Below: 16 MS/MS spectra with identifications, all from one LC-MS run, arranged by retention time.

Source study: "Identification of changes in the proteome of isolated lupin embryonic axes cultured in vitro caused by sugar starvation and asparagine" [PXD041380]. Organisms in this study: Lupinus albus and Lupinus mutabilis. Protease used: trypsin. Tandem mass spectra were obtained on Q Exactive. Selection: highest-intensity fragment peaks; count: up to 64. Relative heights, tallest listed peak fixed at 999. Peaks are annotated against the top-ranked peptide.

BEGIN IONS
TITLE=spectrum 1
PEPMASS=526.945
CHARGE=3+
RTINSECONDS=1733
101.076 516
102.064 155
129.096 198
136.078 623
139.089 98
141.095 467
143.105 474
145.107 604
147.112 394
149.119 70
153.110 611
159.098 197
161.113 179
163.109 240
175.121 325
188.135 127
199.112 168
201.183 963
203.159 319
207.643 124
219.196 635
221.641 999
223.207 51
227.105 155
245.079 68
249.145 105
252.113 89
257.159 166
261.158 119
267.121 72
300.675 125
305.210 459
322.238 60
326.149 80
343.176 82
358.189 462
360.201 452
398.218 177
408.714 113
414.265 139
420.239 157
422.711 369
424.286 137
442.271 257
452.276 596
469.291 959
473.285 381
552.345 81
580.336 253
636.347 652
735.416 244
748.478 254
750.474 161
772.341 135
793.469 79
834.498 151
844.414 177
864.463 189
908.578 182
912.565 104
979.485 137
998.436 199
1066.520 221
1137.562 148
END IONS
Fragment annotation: y1 175.12 | y3 360.20 | y4 473.29 | y5 636.35 | y6 735.42 | y7 864.46 | y8 979.49 | y9 1066.52 | y10 1137.56 | b1 442.27 | b1(2+) 221.64 | b2(2+) 257.16 | b3(2+) 300.68 | b4(2+) 358.19 | b5 844.41 | b5(2+) 422.71 | y3-NH3 343.18 | immonium Y 136.08
Match: [iTRAQ8plex]-HASDEVYLGQR
Certainty: 0.99

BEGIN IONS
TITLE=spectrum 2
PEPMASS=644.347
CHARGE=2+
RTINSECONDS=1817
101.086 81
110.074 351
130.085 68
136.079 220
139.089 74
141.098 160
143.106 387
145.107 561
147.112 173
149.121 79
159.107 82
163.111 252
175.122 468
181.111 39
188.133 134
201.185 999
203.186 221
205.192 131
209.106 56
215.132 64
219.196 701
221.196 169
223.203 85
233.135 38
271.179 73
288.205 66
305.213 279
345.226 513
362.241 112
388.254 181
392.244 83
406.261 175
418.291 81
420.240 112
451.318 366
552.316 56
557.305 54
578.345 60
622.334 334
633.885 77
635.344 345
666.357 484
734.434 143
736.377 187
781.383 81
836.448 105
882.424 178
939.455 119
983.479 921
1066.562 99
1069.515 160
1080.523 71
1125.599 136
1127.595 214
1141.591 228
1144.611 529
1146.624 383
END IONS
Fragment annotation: y1 175.12 | y2 288.21 | y4 552.32 | y5 666.36 | y6 781.38 | y7 882.42 | b1 406.26 | b3 622.33 | b4 736.38 | y2-NH3 271.18 | parent-H2O(2+) 635.34 | intact tag 305.21
Match: [iTRAQ8plex]-TTDNYTLR
Certainty: 0.99

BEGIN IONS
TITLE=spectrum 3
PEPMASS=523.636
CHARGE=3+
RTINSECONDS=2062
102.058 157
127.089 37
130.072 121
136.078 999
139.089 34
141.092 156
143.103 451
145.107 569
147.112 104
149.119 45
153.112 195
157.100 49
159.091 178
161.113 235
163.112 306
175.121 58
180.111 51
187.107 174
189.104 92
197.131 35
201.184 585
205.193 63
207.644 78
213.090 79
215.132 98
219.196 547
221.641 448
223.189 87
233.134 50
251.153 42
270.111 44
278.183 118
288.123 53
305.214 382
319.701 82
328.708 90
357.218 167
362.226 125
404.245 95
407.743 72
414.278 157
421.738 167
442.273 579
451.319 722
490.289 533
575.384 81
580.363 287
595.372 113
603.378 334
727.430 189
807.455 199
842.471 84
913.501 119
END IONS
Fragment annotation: y1 451.32 | y2 580.36 | y3 727.43 | y5 913.50 | b1 442.27 | b1(2+) 221.64 | b2(2+) 278.18 | b3(2+) 328.71 | b4(2+) 357.22 | b5 842.47 | b5(2+) 421.74 | b3-H2O(2+) 319.70 | a1 414.28 | intact tag 305.21
Match: [iTRAQ8plex]-HLTGEFEK[iTRAQ8plex]
Certainty: 0.99

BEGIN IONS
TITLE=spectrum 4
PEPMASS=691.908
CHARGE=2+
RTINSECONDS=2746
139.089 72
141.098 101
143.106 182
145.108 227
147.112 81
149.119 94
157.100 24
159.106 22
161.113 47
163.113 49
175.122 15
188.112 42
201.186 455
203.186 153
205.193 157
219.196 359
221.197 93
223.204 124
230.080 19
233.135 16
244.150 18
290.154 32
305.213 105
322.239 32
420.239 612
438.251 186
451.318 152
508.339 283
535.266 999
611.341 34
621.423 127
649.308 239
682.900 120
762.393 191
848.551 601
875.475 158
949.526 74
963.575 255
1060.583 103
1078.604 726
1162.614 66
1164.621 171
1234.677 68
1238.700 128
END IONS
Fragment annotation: y1 451.32 | y2 508.34 | y3 621.42 | y5 848.55 | y6 963.58 | b1 420.24 | b2 535.27 | b3 649.31 | b4 762.39 | b5 875.48 | parent-H2O(2+) 682.90 | intact tag 305.21
Match: [iTRAQ8plex]-DDNIIGK[iTRAQ8plex]
Certainty: 0.99

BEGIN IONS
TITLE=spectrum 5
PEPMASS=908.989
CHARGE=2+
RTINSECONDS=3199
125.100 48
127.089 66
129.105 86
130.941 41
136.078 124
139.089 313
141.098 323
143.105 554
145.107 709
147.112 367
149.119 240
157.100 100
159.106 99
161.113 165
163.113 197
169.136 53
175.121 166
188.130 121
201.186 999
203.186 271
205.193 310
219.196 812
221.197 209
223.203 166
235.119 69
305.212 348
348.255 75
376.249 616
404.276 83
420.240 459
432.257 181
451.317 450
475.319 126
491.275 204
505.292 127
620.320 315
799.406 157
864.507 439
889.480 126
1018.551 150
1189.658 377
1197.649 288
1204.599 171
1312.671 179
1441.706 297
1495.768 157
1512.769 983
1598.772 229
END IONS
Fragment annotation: y1 175.12 | y4 432.26 | y7 799.41 | y11 1197.65 | y12 1312.67 | y13 1441.71 | b1 376.25 | b2 505.29 | b3 620.32 | a1 348.26 | intact tag 305.21
Match: [iTRAQ8plex]-AEDITAIHTESGIR
Certainty: 0.90

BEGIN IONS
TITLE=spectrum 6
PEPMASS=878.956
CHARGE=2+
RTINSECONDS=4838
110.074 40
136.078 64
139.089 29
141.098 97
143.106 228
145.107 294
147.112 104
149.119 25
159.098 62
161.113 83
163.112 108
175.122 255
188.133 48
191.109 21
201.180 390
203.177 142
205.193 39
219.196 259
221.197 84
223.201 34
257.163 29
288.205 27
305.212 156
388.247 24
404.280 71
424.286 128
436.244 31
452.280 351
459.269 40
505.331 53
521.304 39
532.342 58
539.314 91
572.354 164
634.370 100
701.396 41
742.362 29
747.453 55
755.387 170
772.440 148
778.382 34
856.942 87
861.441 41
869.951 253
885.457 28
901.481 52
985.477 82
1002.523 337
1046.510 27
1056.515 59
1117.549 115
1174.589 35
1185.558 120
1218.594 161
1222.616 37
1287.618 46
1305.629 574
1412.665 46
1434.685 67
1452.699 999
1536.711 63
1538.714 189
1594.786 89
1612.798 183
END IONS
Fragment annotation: y1 175.12 | y4 459.27 | y5 572.35 | y6 701.40 | y7 772.44 | y8 901.48 | y9 1002.52 | y10 1117.55 | y11 1218.59 | y12 1305.63 | b1 452.28 | b2 539.31 | b4 755.39 | b6 985.48 | b7 1056.52 | b8 1185.56 | y2-NH3 257.16 | y12-H2O 1287.62 | b2-H2O 521.30 | a1 424.29 | parent-H2O(2+) 869.95 | intact tag 305.21
Match: [iTRAQ8plex]-FSTDTEAELNAVR
Certainty: 0.99

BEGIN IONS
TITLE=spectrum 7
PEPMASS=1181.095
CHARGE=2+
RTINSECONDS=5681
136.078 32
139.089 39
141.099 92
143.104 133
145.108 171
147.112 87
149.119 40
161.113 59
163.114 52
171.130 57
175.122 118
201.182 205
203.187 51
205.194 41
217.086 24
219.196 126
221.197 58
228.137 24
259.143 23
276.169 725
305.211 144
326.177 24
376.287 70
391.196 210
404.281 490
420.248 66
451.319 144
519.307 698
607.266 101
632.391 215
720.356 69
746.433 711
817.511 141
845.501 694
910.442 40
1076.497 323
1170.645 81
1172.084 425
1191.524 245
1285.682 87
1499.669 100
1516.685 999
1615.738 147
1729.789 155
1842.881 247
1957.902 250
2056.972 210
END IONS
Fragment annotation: y1 175.12 | y2 276.17 | y3 391.20 | y5 607.27 | y6 720.36 | y9 1076.50 | y10 1191.52 | y13 1516.69 | y14 1615.74 | y15 1729.79 | y16 1842.88 | y17 1957.90 | b1 404.28 | b2 519.31 | b3 632.39 | b4 746.43 | b5 845.50 | b9 1285.68 | y2-NH3 259.14 | y13-NH3 1499.67 | a1 376.29 | a5 817.51 | parent-H2O(2+) 1172.08 | intact tag 305.21
Match: [iTRAQ8plex]-VDLNVPLDDNQNITDDTR
Certainty: 0.99

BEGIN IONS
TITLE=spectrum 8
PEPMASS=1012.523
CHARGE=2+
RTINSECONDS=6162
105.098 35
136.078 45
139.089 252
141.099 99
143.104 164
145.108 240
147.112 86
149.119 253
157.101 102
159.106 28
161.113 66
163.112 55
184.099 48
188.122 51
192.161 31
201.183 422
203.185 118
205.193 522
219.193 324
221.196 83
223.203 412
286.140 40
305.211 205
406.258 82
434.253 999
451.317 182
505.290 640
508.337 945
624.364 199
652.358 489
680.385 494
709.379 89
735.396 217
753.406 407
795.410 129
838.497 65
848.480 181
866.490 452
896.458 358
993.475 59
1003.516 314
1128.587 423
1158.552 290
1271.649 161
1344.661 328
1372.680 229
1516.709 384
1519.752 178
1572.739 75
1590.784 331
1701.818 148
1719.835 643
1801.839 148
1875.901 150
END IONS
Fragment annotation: y1 451.32 | y2 508.34 | y4 680.39 | y5 795.41 | y6 896.46 | y8 1158.55 | y10 1372.68 | y11 1519.75 | y12 1590.78 | b1 434.25 | b2 505.29 | b3 652.36 | b4 753.41 | b5 866.49 | b7 1128.59 | b9 1344.66 | b11 1516.71 | y7-H2O 993.48 | b4-H2O 735.40 | b5-H2O 848.48 | a1 406.26 | a3 624.36 | a5 838.50 | parent-H2O(2+) 1003.52 | intact tag 305.21
Match: [iTRAQ8plex]-EAFTLFDTDGDGK[iTRAQ8plex]
Certainty: 0.99

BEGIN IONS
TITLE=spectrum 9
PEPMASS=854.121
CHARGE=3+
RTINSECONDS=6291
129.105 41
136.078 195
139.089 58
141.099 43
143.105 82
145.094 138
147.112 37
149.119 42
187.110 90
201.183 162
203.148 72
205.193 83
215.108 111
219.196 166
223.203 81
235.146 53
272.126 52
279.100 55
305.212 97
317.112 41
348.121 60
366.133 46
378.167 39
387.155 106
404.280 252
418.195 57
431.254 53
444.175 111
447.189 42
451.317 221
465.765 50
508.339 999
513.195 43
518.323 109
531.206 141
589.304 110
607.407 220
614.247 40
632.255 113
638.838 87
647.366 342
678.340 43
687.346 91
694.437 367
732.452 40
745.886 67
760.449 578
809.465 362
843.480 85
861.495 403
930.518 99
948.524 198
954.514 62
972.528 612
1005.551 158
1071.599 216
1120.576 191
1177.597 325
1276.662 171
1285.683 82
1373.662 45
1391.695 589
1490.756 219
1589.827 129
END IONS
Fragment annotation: y1 451.32 | y2 508.34 | y3 607.41 | y4 694.44 | y5 809.47 | y6 972.53 | y7 1071.60 | y9 1285.68 | b1 404.28 | b2 518.32 | b3 647.37 | b4 760.45 | b5 861.50 | b6 948.52 | b7 1005.55 | y6-H2O 954.51 | b5-H2O 843.48 | b6-H2O 930.52 | a4 732.45 | int GVD 272.13 | int VYD 378.17 | intact tag 305.21
Match: [iTRAQ8plex]-VNEITSGNGVDVVYDSVGK[iTRAQ8plex]
Certainty: 0.90

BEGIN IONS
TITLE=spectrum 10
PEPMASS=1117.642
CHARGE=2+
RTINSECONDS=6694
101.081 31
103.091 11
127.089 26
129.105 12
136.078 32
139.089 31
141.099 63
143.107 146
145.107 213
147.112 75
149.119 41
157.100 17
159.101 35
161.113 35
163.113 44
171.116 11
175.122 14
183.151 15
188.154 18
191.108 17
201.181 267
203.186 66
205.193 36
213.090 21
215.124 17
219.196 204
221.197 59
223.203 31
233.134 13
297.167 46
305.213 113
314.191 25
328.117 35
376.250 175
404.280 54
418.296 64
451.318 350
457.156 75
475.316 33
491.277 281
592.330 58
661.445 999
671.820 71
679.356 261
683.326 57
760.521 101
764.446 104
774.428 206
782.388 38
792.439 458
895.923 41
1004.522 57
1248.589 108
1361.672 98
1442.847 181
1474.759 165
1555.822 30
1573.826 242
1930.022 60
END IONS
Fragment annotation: y1 451.32 | y4 760.52 | y10 1442.85 | b1 376.25 | b2 491.28 | b3 592.33 | b4 679.36 | b5 792.44 | b7 1004.52 | b9 1248.59 | b10 1361.67 | b11 1474.76 | b12 1573.83 | b5-H2O 774.43 | b12-H2O 1555.82 | a5 764.45 | int PDDE 457.16 | int PDDELL 683.33 | intact tag 305.21
Match: [iTRAQ8plex]-ADTSIPDDELLVPLK[iTRAQ8plex]
Certainty: 0.99

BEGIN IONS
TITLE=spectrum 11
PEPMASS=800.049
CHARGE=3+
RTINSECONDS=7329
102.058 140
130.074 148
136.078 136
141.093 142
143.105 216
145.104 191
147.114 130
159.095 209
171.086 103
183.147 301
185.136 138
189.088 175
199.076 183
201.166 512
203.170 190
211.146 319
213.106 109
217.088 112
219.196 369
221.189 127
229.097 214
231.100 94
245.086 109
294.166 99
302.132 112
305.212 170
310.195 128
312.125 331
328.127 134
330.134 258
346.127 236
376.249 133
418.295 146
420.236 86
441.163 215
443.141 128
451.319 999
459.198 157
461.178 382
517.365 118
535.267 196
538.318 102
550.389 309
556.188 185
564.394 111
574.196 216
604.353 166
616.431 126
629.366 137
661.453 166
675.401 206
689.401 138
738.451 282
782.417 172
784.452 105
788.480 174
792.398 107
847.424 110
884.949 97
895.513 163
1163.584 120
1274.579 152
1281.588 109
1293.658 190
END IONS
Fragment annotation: y1 451.32 | y2 550.39 | y4 738.45 | y9 1274.58 | y12(2+) 792.40 | b3 330.13 | b5 574.20 | y13-H2O(2+) 847.42 | b3-H2O 312.13 | b4-H2O 441.16 | b5-H2O 556.19 | a3 302.13 | int DTE 346.13 | intact tag 305.21
Match: [Acetyl]-ADTEDIQPLVC[Methylthio]DNGTGMVK[iTRAQ8plex]
Certainty: 0.90

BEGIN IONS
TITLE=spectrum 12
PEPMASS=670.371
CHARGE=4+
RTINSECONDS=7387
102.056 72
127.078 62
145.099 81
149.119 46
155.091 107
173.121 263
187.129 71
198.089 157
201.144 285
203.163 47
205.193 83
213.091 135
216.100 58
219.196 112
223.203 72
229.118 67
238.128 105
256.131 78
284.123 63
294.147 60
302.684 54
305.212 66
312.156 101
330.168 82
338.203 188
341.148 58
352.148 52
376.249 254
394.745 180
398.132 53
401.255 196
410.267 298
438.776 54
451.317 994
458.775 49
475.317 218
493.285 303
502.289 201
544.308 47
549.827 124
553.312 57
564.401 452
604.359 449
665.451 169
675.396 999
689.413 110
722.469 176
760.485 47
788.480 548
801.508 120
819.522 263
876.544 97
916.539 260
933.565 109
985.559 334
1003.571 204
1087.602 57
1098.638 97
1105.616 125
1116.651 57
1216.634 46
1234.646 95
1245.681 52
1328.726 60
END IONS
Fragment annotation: y1 451.32 | y2 564.40 | y3 665.45 | y4 722.47 | y5 819.52 | y5(2+) 410.27 | y6 876.54 | y6(2+) 438.78 | y7 933.57 | b1 376.25 | b2 475.32 | b3 604.36 | b4 675.40 | b5 788.48 | b6 916.54 | b7 1003.57 | b8 1116.65 | y5-H2O 801.51 | y5-H2O(2+) 401.26 | y7-NH3(2+) 458.78 | y9-NH3 1087.60 | y9-NH3(2+) 544.31 | y10-NH3 1216.63 | b7-H2O 985.56 | b8-H2O 1098.64 | b10-H2O 1328.73 | a5 760.49 | int VE 229.12 | immonium E 102.06 | intact tag 305.21
Match: [iTRAQ8plex]-AVEAIQSIETVEGNGGPGTIK[iTRAQ8plex]
Certainty: 0.85

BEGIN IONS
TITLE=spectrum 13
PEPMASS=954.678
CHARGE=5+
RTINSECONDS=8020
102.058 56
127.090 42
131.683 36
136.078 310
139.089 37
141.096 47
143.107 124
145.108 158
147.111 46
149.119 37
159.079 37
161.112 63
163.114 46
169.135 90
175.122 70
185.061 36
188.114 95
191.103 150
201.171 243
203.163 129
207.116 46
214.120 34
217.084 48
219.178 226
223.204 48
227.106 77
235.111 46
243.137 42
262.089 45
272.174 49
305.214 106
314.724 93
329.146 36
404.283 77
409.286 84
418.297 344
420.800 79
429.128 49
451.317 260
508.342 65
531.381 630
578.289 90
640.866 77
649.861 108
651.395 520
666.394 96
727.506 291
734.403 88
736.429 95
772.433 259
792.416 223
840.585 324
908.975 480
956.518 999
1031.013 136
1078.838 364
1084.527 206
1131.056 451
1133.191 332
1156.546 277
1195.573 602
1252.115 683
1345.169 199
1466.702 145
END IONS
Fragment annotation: y1 175.12 | y2 272.17 | y4(2+) 409.29 | y8(2+) 666.39 | y10(2+) 772.43 | y13(2+) 908.98 | y15(2+) 1031.01 | y17(2+) 1131.06 | y18(2+) 1195.57 | y19(2+) 1252.12 | y21(2+) 1345.17 | y26(3+) 1078.84 | y27(3+) 1133.19 | b1 418.30 | b2 531.38 | b4 727.51 | b5 840.59 | int ES 217.08 | int EP 227.11 | immonium Y 136.08 | intact tag 305.21
Match: [iTRAQ8plex]-LIPVLLSNM[Oxidation]AYADDDESVIEAEEDGSEPDRDQDLK[iTRAQ8plex]PR
Certainty: 0.90

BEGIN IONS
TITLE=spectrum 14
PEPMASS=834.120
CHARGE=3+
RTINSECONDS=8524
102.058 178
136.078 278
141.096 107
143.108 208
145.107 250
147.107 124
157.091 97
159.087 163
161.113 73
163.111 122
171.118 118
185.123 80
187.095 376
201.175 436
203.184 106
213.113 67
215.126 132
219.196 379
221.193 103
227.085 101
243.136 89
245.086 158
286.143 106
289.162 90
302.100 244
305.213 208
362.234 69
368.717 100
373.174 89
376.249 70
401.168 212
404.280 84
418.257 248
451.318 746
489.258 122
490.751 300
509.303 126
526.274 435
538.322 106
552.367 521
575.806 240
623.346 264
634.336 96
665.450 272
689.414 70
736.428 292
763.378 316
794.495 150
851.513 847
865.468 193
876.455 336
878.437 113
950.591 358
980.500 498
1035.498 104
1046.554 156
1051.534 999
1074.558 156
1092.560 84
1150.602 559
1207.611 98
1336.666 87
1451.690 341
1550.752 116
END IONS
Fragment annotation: y1 451.32 | y2 552.37 | y3 665.45 | y4 794.50 | y5 851.51 | y6 950.59 | b1 362.23 | b2 509.30 | b3 623.35 | b4 736.43 | b5 865.47 | b6 980.50 | b7 1051.53 | b8 1150.60 | b9 1207.61 | b10 1336.67 | b11 1451.69 | b12 1550.75 | int IE 243.14 | int GED 302.10 | int VGED 401.17 | intact tag 305.21
Match: [iTRAQ8plex]-GFNIEDAVGEDVVGELTK[iTRAQ8plex]
Certainty: 0.99

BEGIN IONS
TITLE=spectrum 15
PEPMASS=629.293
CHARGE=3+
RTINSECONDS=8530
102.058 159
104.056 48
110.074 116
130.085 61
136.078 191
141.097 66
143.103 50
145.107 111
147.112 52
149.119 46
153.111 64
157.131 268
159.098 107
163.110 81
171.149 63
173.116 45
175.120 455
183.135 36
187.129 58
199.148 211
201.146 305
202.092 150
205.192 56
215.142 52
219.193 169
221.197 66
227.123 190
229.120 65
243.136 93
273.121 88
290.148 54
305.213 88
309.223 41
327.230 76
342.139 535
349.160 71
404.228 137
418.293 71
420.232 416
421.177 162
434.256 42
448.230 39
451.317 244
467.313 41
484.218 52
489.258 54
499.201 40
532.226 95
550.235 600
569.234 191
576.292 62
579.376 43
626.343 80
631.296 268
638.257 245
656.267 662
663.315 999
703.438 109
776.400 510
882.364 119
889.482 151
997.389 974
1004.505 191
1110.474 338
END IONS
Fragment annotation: y1 175.12 | y2 290.15 | y4 550.24 | y5 663.32 | y6 776.40 | y7 889.48 | y8 1004.51 | b1 420.23 | b2 569.23 | b3 656.27 | b5 882.36 | b6 997.39 | b7 1110.47 | y2-NH3 273.12 | y3-H2O(2+) 202.09 | y4-H2O 532.23 | b3-H2O 638.26 | int DL 229.12 | int IE 243.14 | immonium M 104.06 | intact tag 305.21
Match: [iTRAQ8plex]-DC[Methylthio]SPEDLLIEMDR
Certainty: 0.99

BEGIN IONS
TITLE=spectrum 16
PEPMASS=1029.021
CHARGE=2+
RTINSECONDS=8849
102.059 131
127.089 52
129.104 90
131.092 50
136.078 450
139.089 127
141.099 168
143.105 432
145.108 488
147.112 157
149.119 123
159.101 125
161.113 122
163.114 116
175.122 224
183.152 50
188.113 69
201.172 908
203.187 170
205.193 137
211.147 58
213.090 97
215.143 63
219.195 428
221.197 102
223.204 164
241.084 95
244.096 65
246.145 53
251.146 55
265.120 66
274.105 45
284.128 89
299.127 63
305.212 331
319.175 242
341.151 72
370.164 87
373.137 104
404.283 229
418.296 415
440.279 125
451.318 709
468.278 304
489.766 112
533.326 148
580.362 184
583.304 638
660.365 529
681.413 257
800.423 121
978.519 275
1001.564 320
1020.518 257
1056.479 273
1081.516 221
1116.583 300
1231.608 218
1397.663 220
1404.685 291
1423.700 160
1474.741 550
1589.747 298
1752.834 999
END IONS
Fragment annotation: y1 175.12 | y3 319.18 | y6 660.37 | y9 1001.56 | y10 1116.58 | y11 1231.61 | y14 1474.74 | y15 1589.75 | b1 468.28 | b2 583.30 | b7 1056.48 | b10 1397.66 | a1 440.28 | parent-NH3(2+) 1020.52 | int EGS 274.11 | immonium Y 136.08 | intact tag 305.21
Match: [iTRAQ8plex]-YDATADDLIDVIEGSR
Certainty: 0.99